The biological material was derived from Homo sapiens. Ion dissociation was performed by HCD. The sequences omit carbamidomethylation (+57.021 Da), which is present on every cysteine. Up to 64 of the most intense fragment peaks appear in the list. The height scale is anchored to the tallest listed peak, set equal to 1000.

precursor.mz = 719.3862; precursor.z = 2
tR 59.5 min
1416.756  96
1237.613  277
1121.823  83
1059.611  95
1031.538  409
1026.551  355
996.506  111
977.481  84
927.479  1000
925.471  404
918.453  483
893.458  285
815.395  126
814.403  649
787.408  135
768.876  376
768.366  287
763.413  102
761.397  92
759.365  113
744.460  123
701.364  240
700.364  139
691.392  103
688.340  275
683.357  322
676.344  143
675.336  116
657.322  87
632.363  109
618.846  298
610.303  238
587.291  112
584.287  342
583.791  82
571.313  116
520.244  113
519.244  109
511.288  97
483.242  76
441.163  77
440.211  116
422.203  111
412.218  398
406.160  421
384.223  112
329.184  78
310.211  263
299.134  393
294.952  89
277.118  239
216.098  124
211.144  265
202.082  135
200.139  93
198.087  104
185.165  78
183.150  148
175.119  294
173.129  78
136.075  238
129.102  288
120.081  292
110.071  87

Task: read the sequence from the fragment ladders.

Precursor m/z 719.3862, charge 2+, neutral mass 1436.758 Da.

For the y series, read from the C-terminus and start from water plus a proton (19.018):
y1 175.119: +156.101 = R
y ion 483.242: +308.123 = a gap that this step does not resolve
y ion 584.287: +101.045 = T
y ion 683.357: +99.070 = V
y ion 814.403: +131.046 = M
y ion 927.479: +113.076 = L/I
y ion 1026.551: +99.072 = V
From the last y ion to the intact peptide (MH+): 411.21 = a gap that this step does not resolve

b ions, from the N-terminus, starting at a proton (1.007):
b2 202.082: +201.075 = a gap (could be N + S, in either order)
b3 299.134: +97.052 = P
b4 412.218: +113.084 = L/I
b5 511.288: +99.070 = V

Result: [gap 201.075]PLVLMVT[gap 308.123]R, incomplete where a mass is shown. L stands for leucine or isoleucine, which have the same mass.

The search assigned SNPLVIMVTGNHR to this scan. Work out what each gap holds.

SN weighs 201.075, for the gap of 201.075.
GNH weighs 308.123, for the gap of 308.123.
Total: 1436.756 Da calculated, 1436.758 Da from the precursor.

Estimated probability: 0.99
Peak labels: 175.119 y1; 483.242 y4; 584.287 y5; 683.357 y6; 814.403 y7; 927.479 y8; 1026.551 y9; 618.846 y11++; 202.082 b2; 299.134 b3; 412.218 b4; 511.288 b5; 384.223 a4; 310.211 PLV internal; 110.071 imm(H)